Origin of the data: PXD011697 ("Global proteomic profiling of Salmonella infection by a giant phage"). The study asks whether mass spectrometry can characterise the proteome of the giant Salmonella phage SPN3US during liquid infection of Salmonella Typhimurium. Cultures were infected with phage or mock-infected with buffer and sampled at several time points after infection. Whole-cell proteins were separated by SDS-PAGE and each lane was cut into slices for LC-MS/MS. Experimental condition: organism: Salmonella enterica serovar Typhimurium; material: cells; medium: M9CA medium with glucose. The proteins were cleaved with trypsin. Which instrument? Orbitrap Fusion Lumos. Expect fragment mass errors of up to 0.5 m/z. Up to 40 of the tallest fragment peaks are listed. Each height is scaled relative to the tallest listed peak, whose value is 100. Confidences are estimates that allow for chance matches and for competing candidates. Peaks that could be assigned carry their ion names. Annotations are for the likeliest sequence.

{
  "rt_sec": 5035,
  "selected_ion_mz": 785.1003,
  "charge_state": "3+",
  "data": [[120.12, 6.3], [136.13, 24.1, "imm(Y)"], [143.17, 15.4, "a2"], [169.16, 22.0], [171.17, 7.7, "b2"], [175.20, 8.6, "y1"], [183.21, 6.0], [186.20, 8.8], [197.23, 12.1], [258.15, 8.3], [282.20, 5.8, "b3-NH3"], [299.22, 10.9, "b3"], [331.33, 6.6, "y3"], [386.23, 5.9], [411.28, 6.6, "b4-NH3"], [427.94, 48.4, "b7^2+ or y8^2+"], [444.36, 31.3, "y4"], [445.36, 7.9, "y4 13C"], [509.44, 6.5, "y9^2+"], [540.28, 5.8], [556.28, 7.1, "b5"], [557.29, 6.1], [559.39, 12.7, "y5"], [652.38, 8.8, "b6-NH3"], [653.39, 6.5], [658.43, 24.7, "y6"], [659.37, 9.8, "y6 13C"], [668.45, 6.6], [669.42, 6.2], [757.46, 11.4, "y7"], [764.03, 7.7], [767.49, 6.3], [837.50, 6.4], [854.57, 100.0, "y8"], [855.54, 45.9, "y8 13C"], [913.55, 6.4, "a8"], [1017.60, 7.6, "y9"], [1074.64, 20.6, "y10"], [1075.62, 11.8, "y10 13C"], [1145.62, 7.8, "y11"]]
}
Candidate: GIQEQLK(+57.02)SGPLAGYPVVDLGVR
Match probability: 70%
Next best: anything else (prob. 30%)